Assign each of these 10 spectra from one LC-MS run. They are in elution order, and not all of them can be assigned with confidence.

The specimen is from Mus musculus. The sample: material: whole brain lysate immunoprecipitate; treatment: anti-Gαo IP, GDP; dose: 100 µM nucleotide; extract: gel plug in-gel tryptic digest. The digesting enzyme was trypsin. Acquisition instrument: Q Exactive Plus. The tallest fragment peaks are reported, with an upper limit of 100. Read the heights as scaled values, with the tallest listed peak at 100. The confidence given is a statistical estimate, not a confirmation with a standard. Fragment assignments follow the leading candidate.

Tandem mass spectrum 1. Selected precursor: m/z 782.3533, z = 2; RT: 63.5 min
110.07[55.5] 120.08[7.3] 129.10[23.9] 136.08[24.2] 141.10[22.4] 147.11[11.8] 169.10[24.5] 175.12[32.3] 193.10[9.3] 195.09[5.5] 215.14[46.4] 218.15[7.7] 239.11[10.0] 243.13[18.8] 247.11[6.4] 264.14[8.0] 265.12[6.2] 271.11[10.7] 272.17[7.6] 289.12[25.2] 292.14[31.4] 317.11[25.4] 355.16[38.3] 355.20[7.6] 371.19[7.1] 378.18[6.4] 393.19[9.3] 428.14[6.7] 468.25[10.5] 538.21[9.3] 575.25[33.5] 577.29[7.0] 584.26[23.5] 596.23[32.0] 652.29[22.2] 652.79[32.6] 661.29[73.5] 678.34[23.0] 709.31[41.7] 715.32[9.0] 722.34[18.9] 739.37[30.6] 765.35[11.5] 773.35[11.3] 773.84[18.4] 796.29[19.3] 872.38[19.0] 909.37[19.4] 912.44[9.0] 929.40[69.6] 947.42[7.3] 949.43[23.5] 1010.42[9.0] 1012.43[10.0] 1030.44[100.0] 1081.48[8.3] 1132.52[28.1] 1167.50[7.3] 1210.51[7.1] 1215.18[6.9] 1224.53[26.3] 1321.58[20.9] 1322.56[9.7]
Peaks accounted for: 110.07 = imm H; 136.08 = imm Y; 175.12 = y1; 195.09 = int(GH); 215.14 = a2; 239.11 = int(HT); 243.13 = b2; 292.14 = int(PGH); 393.19 = int(PGHT); 575.25 = y9-H2O(2+); 584.26 = y9(2+); 596.23 = y4; 652.29 = y11-H2O(2+); 652.79 = y11-H2O(2+) 13C; 661.29 = y11(2+); 709.31 = y5; 773.35 = precursor-H2O(2+); 773.84 = precursor-NH3(2+); 872.38 = y6; 929.40 = y7; 1012.43 = y8-H2O; 1030.44 = y8; 1167.50 = y9; 1224.53 = y10; 1321.58 = y11
Plausible peptides:
#1 ELPGHTGYLSC(pam)C(cam)R (likely, 75%)

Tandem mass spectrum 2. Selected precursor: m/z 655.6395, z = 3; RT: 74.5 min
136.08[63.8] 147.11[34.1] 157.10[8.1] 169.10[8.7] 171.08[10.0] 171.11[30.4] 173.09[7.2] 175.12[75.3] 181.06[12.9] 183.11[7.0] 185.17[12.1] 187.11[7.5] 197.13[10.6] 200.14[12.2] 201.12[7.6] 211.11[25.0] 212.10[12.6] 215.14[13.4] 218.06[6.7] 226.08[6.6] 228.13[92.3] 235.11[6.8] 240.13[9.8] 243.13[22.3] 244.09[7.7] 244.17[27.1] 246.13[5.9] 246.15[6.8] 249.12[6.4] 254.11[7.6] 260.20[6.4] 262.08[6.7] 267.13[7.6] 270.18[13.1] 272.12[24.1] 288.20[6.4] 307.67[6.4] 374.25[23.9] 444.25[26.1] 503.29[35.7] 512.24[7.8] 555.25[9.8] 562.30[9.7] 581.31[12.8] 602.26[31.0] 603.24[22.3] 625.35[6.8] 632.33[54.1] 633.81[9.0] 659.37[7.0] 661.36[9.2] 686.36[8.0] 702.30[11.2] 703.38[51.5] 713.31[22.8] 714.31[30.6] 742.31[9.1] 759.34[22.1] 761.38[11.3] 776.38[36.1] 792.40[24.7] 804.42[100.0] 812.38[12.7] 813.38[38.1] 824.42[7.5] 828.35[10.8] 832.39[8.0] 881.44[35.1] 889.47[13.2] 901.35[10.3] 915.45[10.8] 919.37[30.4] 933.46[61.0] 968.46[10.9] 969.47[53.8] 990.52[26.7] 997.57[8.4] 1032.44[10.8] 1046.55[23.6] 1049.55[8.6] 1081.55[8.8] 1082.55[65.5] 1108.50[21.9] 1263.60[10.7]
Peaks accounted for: 171.11 = b1; 175.12 = y1; 272.12 = int(DGV); 307.67 = y5-H2O(2+); 374.25 = y3; 503.29 = y4; 512.24 = y14(3+); 603.24 = b5; 632.33 = y5; 702.30 = b6; 703.38 = y6; 742.31 = b7-NH3; 759.34 = b7; 804.42 = y7; 832.39 = y15(2+); 901.35 = b8-H2O; 915.45 = y8-H2O; 919.37 = b8; 933.46 = y8; 1032.44 = b9; 1046.55 = y9; 1263.60 = y11
Plausible peptides:
#1 (ac)-KMEDGVGC(cam)LETAEEAKR (probable, 90%)

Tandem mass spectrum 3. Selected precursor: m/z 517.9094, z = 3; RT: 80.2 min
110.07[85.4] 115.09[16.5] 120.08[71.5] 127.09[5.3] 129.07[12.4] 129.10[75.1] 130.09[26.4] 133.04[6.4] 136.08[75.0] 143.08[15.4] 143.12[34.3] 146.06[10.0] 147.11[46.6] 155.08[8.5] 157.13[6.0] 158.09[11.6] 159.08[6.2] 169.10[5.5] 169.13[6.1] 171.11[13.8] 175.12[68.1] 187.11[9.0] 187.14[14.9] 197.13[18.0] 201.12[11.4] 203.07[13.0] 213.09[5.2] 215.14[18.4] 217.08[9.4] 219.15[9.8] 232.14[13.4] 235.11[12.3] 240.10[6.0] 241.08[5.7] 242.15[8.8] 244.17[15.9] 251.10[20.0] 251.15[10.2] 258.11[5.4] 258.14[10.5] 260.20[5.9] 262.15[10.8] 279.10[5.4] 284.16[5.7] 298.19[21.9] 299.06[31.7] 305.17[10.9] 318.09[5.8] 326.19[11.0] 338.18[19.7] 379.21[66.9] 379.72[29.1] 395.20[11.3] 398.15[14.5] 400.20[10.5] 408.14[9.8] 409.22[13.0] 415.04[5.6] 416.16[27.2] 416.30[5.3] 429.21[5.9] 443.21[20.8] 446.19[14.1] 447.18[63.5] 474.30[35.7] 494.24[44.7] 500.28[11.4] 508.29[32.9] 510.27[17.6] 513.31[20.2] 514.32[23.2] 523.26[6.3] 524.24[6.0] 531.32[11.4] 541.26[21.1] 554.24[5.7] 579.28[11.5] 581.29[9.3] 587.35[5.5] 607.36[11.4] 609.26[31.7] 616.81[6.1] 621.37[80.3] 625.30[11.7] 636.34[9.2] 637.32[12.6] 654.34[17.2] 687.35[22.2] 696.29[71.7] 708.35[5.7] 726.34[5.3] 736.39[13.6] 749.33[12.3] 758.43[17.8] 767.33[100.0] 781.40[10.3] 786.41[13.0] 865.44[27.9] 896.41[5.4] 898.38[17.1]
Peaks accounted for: 120.08 = imm F; 158.09 = y1-NH3; 175.12 = y1; 232.14 = y2; 284.16 = b2; 318.09 = int(SDD); 379.21 = y3; 395.20 = b3-H2O; 494.24 = y4; 523.26 = b4-H2O; 541.26 = b4; 609.26 = y5; 636.34 = b5-H2O; 637.32 = b5-NH3; 654.34 = b5; 696.29 = y6; 749.33 = y7-H2O; 767.33 = y7; 898.38 = y8
Plausible peptides:
#1 (+26)-EKEQLMASDDFGR (likely, 80%)

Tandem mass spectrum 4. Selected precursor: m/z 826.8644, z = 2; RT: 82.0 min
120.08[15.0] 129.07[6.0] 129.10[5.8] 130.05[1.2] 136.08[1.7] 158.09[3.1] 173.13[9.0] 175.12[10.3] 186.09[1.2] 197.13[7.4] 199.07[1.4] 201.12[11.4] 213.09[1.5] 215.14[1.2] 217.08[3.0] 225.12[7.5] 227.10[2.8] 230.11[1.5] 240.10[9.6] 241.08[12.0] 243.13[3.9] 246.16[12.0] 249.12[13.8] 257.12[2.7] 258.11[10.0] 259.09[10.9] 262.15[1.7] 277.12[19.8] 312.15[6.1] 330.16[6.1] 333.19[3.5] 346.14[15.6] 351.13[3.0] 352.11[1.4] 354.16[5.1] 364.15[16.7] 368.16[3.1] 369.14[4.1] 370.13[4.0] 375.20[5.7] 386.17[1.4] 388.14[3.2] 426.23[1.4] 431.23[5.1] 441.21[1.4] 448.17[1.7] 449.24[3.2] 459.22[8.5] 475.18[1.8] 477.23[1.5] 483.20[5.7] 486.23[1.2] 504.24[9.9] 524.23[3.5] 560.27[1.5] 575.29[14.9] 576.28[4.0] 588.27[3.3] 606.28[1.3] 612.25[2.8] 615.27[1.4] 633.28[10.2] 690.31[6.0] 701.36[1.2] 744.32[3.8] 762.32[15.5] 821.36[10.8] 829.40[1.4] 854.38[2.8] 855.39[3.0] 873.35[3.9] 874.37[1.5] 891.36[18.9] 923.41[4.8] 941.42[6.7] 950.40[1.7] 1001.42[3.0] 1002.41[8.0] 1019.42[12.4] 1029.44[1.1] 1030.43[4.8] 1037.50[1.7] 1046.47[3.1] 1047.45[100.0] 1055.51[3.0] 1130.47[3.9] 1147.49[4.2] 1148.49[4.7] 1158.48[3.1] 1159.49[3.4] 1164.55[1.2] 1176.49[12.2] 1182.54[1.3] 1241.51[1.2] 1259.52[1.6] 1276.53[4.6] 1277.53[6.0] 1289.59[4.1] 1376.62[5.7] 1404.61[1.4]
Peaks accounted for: 120.08 = imm F; 158.09 = y1-NH3; 173.13 = int(SL-CO); 175.12 = y1; 199.07 = int(ES-H2O); 201.12 = int(SL); 215.14 = int(LE-CO); 217.08 = int(ES); 225.12 = int(LE-H2O); 227.10 = int(EP); 243.13 = int(LE); 249.12 = a2; 262.15 = y2; 277.12 = b2; 312.15 = int(ESL-H2O); 330.16 = int(ESL); 333.19 = y3; 346.14 = b3-H2O; 364.15 = b3; 449.24 = a4; 459.22 = b4-H2O; 477.23 = b4; 524.23 = y9(2+); 575.29 = y5; 588.27 = b5-H2O; 606.28 = b5; 690.31 = y6; 744.32 = y13-H2O(2+); 821.36 = y7; 950.40 = y8; 1029.44 = y9-H2O; 1030.43 = y9-NH3; 1047.45 = y9; 1158.48 = y10-H2O; 1159.49 = y10-H2O 13C; 1176.49 = y10; 1376.62 = y12
Plausible peptides:
#1 FESLEPEMN(deam)NQASR (confident, 98%)

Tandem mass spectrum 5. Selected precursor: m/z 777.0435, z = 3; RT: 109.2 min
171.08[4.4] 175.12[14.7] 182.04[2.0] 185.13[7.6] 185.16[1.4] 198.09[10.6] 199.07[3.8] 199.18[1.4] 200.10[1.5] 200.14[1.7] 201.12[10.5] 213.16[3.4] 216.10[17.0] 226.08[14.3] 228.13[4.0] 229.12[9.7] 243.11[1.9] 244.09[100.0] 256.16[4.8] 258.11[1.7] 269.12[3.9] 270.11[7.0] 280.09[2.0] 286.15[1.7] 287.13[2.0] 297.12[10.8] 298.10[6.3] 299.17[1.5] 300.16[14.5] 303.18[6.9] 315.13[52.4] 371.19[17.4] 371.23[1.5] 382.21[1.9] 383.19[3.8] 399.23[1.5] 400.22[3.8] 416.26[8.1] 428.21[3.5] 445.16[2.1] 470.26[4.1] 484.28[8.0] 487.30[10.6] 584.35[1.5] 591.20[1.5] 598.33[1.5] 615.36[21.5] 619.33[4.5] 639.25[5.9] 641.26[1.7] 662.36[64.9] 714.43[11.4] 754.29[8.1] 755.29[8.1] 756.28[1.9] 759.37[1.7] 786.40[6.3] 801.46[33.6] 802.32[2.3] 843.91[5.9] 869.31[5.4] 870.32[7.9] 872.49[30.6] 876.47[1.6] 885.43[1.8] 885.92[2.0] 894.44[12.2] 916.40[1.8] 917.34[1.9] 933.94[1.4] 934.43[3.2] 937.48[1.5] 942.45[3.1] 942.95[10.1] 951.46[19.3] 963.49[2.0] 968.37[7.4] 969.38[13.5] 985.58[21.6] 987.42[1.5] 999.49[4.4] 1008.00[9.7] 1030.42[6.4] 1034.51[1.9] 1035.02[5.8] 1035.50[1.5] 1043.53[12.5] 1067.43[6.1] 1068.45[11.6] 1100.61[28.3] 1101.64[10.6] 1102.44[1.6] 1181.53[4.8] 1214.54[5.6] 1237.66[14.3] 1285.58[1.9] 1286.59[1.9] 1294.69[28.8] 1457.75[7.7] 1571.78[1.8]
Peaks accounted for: 175.12 = y1; 185.13 = int(AL); 200.10 = int(QA); 200.14 = int(LN-CO); 201.12 = int(DL-CO); 216.10 = a2; 226.08 = b2-H2O; 228.13 = int(LN); 229.12 = int(DL); 244.09 = b2; 286.15 = y2-NH3; 287.13 = a3; 297.12 = b3-H2O; 298.10 = b3-NH3; 299.17 = int(ALN); 300.16 = int(DLA); 303.18 = y2; 315.13 = b3; 400.22 = a4; 416.26 = y3; 428.21 = b4; 487.30 = y4; 598.33 = y5-NH3; 615.36 = y5; 619.33 = y11(2+); 714.43 = y6; 786.40 = y14(2+); 801.46 = y7; 843.91 = y15(2+); 872.49 = y8; 885.43 = y16-H2O(2+); 885.92 = y16-NH3(2+); 894.44 = y16(2+); 942.45 = y17-H2O(2+); 942.95 = y17-NH3(2+); 951.46 = y17(2+); 985.58 = y9; 999.49 = y18-NH3(2+); 1008.00 = y18(2+); 1034.51 = y19-H2O(2+); 1043.53 = y19(2+); 1100.61 = y10; 1237.66 = y11; 1294.69 = y12; 1457.75 = y13; 1571.78 = y14
Plausible peptides:
#1 N(deam)QALNTDNYGHDLASVQALQR (possible, 60%)
#2 NQ(deam)ALNTDNYGHDLASVQALQR (unlikely, 35%)
The doubt is over which residue is modified.

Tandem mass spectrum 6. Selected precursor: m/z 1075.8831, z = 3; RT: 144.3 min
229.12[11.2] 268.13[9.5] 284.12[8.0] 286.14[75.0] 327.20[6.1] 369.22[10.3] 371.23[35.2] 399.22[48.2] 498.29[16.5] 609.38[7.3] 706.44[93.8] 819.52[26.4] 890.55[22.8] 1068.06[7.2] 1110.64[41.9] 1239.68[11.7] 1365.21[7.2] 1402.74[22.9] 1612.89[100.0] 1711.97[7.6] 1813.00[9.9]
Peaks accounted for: 229.12 = b2; 268.13 = b3-H2O; 286.14 = b3; 371.23 = a4; 399.22 = b4; 498.29 = b5; 609.38 = y5; 706.44 = y6; 819.52 = y7; 890.55 = y8; 1110.64 = y10; 1239.68 = y11; 1402.74 = y12; 1612.89 = y14; 1711.97 = y15; 1813.00 = y16
Plausible peptides:
#1 (+26)-TTGIVM(ox)DSGDGVTHTVPIYEGYALPHAILR (possible, 40%)

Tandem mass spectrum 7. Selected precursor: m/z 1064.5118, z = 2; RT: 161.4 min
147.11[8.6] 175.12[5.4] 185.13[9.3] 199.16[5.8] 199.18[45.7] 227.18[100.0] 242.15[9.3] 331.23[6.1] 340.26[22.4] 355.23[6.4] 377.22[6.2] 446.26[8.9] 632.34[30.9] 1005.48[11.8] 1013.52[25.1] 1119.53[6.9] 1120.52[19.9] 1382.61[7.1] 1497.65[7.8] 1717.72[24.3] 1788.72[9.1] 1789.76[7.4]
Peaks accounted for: 147.11 = y1; 185.13 = int(LA); 199.18 = a2; 227.18 = b2; 242.15 = int(LAG); 331.23 = y3; 340.26 = b3; 355.23 = int(LLAG); 446.26 = y4; 632.34 = y5; 1005.48 = y8; 1120.52 = y9; 1382.61 = y11; 1497.65 = y12; 1717.72 = y14
Plausible peptides:
#1 LLLAGYDDFN(deam)C(cam)NVWDALK (probable, 90%)
#2 LLLAGYDDFNC(cam)N(deam)VWDALK (unlikely, 5%)
The doubt is over which residue is modified.

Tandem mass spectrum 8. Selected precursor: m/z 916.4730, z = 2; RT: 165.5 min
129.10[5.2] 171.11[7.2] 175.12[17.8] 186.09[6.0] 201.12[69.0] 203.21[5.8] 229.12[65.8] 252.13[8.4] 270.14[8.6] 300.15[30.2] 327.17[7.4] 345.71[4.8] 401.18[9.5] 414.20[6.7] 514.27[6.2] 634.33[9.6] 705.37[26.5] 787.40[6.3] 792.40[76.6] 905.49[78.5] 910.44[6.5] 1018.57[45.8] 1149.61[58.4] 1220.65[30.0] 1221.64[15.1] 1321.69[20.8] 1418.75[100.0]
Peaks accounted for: 175.12 = y1; 186.09 = int(AN); 201.12 = a2; 229.12 = b2; 252.13 = int(PTA-H2O); 270.14 = int(PTA); 300.15 = b3; 401.18 = int(PTAM); 414.20 = b4; 514.27 = int(PTAML); 634.33 = y5; 705.37 = y6; 792.40 = y7; 905.49 = y8; 910.44 = b9-NH3; 1018.57 = y9; 1149.61 = y10; 1220.65 = y11; 1321.69 = y12; 1418.75 = y13
Plausible peptides:
#1 N(deam)IANPTAMLLSATNMLR (probable, 95%)

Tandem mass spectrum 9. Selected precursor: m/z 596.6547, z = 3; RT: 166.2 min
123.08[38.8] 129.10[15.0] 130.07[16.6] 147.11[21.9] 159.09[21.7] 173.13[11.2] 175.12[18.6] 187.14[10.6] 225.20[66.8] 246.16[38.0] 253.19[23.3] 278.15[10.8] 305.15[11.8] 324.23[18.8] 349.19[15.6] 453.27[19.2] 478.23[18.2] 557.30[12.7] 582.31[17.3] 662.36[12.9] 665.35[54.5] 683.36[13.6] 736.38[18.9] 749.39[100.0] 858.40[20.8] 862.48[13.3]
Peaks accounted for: 129.10 = y1-H2O; 147.11 = y1; 225.20 = a2; 253.19 = b2; 278.15 = y2; 324.23 = b3; 349.19 = y3; 453.27 = b4; 478.23 = y4; 582.31 = b5; 662.36 = y6; 665.35 = b6-H2O; 683.36 = b6; 736.38 = b7-H2O; 749.39 = y7; 862.48 = y8
Plausible peptides:
#1 (+26)-LLAEETAATISAIEAMK (probable, 90%)

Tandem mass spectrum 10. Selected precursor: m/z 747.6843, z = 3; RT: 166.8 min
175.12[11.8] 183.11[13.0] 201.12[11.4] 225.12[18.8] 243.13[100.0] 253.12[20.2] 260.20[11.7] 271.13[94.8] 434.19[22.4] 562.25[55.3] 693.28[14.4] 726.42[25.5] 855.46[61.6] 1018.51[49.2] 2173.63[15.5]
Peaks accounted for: 243.13 = a2; 253.12 = b2-H2O; 260.20 = y2; 271.13 = b2; 434.19 = b3; 562.25 = b4; 693.28 = b5; 855.46 = y7; 1018.51 = y8
Plausible peptides:
#1 (ac)-DLYQMSDSQLYEAFTFLK (possible, 40%)